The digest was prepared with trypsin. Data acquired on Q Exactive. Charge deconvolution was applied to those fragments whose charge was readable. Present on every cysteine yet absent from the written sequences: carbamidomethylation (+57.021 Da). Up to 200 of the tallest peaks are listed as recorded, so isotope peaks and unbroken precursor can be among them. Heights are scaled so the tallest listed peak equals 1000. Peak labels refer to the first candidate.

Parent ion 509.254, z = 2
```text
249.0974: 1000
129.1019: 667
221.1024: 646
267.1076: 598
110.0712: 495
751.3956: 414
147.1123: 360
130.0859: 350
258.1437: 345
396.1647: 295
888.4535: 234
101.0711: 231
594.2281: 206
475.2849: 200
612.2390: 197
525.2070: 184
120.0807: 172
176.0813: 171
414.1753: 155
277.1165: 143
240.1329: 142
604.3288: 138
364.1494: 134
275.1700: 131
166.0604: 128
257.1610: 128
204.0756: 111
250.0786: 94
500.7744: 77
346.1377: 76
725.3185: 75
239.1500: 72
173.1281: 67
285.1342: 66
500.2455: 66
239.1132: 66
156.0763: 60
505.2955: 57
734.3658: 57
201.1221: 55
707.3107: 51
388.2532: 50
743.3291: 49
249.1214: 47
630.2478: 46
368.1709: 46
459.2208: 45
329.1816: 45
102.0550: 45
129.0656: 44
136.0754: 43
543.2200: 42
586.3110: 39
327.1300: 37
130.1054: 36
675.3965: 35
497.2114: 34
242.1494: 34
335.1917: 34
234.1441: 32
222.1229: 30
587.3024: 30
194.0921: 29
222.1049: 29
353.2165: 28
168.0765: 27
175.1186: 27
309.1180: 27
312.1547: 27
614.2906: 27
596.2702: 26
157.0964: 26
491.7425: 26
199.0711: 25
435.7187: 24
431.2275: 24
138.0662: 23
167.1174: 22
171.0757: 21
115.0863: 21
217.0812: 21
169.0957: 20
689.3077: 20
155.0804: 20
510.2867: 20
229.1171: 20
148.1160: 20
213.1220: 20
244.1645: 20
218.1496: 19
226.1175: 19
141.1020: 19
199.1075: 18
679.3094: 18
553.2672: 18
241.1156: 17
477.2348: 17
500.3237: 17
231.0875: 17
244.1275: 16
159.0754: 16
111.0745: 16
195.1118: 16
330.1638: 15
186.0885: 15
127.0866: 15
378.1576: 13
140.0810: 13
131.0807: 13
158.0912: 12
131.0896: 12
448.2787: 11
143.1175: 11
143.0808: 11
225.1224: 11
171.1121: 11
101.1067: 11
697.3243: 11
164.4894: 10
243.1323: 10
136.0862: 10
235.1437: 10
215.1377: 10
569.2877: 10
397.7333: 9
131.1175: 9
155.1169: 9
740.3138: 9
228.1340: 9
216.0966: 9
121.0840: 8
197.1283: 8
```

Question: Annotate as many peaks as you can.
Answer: 147.1123 -> y1 +K | 275.1700 -> y2 +Q | 388.2532 -> y3 +L | 475.2849 -> y4 +S | 604.3288 -> y5 +E | 751.3956 -> y6 +F | 888.4535 -> y7 +H | 267.1076 -> b2 +EH | 414.1753 -> b3 +F | 543.2200 -> b4 +E | 630.2478 -> b5 +S | 743.3291 -> b6 +L | 129.1019 -> y1-H2O | 130.0859 -> y1-NH3 | 257.1610 -> y2-H2O | 258.1437 -> y2-NH3 | 586.3110 -> y5-H2O | 587.3024 -> y5-NH3 | 734.3658 -> y6-NH3 | 249.0974 -> b2-H2O | 396.1647 -> b3-H2O | 525.2070 -> b4-H2O | 612.2390 -> b5-H2O | 725.3185 -> b6-H2O | 102.0550 -> a1 | 239.1132 -> a2 | 500.2455 -> precursor-H2O++ | 173.1281 -> int. SL-CO | 199.0711 -> int. ES-H2O | 201.1221 -> int. SL | 217.0812 -> int. ES | 242.1494 -> int. LQ | 249.1214 -> int. FE-CO | 277.1165 -> int. FE | 285.1342 -> int. HF | 312.1547 -> int. ESL-H2O | 329.1816 -> int. SLQ | 330.1638 -> int. ESL | 346.1377 -> int. FES-H2O | 364.1494 -> int. FES | 477.2348 -> int. FESL | 101.0711 -> immonium Q | 101.1067 -> immonium K | 110.0712 -> immonium H | 120.0807 -> immonium F | 111.0745 -> immonium H M+1 | 121.0840 -> immonium F M+1 | 130.1054 -> y1-H2O M+1 | 131.0896 -> y1-NH3 M+1 | 148.1160 -> y1 M+1

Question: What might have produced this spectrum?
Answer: {"EHFESLQK": "99%"}

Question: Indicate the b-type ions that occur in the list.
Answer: b2, b3, b4, b5 and b6.

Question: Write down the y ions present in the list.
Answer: y1, y2, y3, y4, y5, y6 and y7.

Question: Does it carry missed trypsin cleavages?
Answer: Missed cleavages: none.